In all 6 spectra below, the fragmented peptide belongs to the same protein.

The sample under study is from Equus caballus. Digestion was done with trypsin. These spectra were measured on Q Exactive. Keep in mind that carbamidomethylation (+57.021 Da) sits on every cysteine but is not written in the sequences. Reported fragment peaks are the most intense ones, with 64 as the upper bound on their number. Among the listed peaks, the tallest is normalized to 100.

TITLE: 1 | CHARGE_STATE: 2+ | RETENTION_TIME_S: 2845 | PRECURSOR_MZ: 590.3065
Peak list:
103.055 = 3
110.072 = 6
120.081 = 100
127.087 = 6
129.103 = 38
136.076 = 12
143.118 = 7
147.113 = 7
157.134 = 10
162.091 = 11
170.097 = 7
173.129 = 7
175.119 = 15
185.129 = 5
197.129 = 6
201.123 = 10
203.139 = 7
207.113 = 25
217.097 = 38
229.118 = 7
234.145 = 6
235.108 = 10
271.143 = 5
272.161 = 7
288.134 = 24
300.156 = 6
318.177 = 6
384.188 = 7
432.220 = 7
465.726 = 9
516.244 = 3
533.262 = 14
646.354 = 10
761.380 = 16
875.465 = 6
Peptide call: FSALDLTNNGK - 0.99
Annotated peaks: 120.081 [imm. F], 129.103 [y1-H2O], 147.113 [y1], 157.134 [int AL-CO], 185.129 [int AL], 201.123 [int LD-CO], 207.113 [a2], 217.097 [b2-H2O], 229.118 [int LD], 235.108 [b2], 272.161 [int SAL], 288.134 [b3-H2O], 300.156 [int ALD], 318.177 [y3], 432.220 [y4], 516.244 [b5-H2O], 646.354 [y6], 761.380 [y7]

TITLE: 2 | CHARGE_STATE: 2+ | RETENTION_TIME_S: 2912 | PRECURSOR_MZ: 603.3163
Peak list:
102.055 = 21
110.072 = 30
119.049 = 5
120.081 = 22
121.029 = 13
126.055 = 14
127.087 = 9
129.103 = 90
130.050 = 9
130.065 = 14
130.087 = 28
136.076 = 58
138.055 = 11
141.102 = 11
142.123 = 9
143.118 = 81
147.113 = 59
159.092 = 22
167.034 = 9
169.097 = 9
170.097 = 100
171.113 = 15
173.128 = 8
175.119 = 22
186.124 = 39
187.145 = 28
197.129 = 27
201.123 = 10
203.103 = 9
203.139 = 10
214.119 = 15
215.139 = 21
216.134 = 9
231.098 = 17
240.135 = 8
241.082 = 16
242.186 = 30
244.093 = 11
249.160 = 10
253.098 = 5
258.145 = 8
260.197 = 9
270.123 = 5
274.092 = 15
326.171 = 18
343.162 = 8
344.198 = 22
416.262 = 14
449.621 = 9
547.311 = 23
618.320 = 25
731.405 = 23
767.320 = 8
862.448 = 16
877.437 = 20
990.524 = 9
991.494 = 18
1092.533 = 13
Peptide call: ITEMLSDLQR - 0.99
Annotated peaks: 102.055 [imm. E], 175.119 [y1], 187.145 [a2], 197.129 [b2-H2O], 215.139 [b2], 326.171 [b3-H2O], 416.262 [y3], 618.320 [y5], 731.405 [y6], 862.448 [y7], 991.494 [y8], 1092.533 [y9]

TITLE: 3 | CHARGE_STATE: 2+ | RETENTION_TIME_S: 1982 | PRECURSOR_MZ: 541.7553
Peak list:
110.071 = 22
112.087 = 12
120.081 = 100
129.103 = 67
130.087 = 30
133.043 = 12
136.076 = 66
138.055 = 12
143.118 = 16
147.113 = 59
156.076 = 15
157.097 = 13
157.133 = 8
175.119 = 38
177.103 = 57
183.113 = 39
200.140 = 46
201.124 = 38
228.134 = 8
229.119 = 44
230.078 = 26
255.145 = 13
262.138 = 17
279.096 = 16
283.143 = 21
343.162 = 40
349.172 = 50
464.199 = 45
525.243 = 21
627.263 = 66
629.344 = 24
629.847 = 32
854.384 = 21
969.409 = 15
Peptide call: LDNIYDSDK - 0.99
Annotated peaks: 129.103 [y1-H2O], 130.087 [y1-NH3], 136.076 [imm. Y], 147.113 [y1], 200.140 [int NI-CO], 201.124 [a2], 228.134 [int NI], 229.119 [b2], 230.078 [int DN], 262.138 [y2], 279.096 [int YD], 343.162 [b3], 349.172 [y3], 464.199 [y4], 627.263 [y5], 854.384 [y7], 969.409 [y8]

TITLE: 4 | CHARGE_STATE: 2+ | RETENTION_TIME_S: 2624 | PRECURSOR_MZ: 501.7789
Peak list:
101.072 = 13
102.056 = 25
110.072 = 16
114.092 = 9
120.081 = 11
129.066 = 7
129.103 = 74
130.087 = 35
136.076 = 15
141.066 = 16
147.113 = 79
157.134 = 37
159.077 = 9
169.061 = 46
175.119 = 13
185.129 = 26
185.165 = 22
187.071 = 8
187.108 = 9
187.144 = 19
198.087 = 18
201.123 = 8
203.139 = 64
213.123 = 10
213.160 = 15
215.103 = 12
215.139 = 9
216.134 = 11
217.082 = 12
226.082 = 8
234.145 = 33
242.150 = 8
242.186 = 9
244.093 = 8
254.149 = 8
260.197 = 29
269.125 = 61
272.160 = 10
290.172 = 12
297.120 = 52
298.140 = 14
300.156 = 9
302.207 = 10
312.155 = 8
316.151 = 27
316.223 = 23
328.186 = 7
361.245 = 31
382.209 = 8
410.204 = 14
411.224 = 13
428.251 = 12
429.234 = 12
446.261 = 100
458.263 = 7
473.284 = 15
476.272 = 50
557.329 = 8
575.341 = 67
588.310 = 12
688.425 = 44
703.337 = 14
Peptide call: EGGALVDTLK - 0.99
Annotated peaks: 102.056 [a1], 129.103 [y1-H2O], 130.087 [y1-NH3], 147.113 [y1], 159.077 [a2], 169.061 [b2-H2O], 187.071 [b2], 226.082 [b3-H2O], 242.150 [int GAL], 242.186 [y2-H2O], 244.093 [b3], 260.197 [y2], 297.120 [b4-H2O], 298.140 [int VDT-H2O], 316.151 [int VDT], 328.186 [int LVD], 361.245 [y3], 410.204 [b5-H2O], 428.251 [y9-H2O++], 429.234 [int LVDT], 458.263 [y4-H2O], 476.272 [y4], 557.329 [y5-H2O], 575.341 [y5], 688.425 [y6]

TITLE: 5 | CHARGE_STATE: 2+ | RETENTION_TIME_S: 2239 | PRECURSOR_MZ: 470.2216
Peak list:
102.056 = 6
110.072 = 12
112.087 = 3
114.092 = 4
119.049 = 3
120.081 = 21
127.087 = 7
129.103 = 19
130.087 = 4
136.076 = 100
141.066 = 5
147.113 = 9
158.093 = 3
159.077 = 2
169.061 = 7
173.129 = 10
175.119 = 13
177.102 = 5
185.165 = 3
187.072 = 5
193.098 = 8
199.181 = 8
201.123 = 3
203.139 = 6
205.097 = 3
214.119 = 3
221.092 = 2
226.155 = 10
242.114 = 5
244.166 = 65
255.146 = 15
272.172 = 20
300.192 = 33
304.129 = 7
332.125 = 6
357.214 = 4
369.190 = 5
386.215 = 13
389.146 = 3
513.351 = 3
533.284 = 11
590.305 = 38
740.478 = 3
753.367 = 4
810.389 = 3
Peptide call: EGYGFNPR - 0.99
Annotated peaks: 102.056 [a1], 112.087 [imm. R-NH3], 120.081 [imm. F], 136.076 [imm. Y], 158.093 [y1-NH3], 159.077 [a2], 169.061 [b2-H2O], 175.119 [y1], 177.102 [int GF-CO], 187.072 [b2], 193.098 [int GY-CO], 205.097 [int GF], 221.092 [int GY], 255.146 [y2-NH3], 272.172 [y2], 332.125 [b3-H2O], 369.190 [y3-NH3], 386.215 [y3], 389.146 [b4-H2O], 533.284 [y4], 590.305 [y5], 753.367 [y6], 810.389 [y7]

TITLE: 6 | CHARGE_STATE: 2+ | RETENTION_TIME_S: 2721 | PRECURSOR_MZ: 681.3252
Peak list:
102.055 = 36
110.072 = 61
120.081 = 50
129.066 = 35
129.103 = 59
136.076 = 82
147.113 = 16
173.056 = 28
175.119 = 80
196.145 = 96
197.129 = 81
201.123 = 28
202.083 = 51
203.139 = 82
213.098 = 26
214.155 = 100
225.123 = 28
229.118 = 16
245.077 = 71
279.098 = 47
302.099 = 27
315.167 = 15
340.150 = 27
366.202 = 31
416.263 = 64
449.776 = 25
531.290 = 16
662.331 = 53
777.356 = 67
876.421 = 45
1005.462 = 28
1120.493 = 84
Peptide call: QIDEVDMDLQR - 0.99
Annotated peaks: 102.055 [imm. E], 175.119 [y1], 214.155 [a2], 225.123 [b2-NH3], 340.150 [b3-NH3], 416.263 [y3], 531.290 [y4], 662.331 [y5], 777.356 [y6], 876.421 [y7], 1005.462 [y8], 1120.493 [y9]

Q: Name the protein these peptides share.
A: Apolipoprotein B (APOB, A0A3Q2HRX3).